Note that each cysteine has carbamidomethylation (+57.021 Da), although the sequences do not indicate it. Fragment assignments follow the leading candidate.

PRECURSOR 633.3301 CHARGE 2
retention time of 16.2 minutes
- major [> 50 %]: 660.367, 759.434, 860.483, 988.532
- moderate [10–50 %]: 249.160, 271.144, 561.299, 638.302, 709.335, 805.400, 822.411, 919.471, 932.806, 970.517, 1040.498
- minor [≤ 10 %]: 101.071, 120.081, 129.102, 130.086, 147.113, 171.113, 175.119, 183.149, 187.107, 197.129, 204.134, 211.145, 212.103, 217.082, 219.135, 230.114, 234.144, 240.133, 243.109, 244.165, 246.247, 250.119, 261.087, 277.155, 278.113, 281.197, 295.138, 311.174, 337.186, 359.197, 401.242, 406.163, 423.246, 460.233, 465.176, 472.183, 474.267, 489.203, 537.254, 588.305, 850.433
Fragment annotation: 175.119 -> y1, 474.267 -> y4, 561.299 -> y5, 660.367 -> y6, 759.434 -> y7, 860.483 -> y8, 278.113 -> b2, 261.087 -> b2-NH3, 250.119 -> a2, 171.113 -> AV internal, 187.107 -> VS internal, 212.103 -> QT-H2O internal, 230.114 -> QT internal, 243.109 -> NQ internal, 101.071 -> imm(Q)
Best hit: YNQTVVSAVER
Confidence: confident, 99%
Formula: C54H88N16O19
Matched intensity: 52%
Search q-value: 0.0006
Source protein: TPM domain-containing protein (CHLRE_03g182150v5, A8JH60)
Position in protein: 189-199
Measured neutral mass: 1264.646 Da
Order not fixed by the main ion series: Y1-N2, A8-E10
Probably mixed in: YIAPIATSESSK [z=2] - 147.113 -> y1, 234.144 -> y2, 277.155 -> b2, 537.254 -> y5, 638.302 -> y6, 709.335 -> y7, 919.471 -> y9

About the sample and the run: The origin of the sample is Chlamydomonas reinhardtii. Cleavage enzyme: trypsin. The instrument was Q Exactive HF.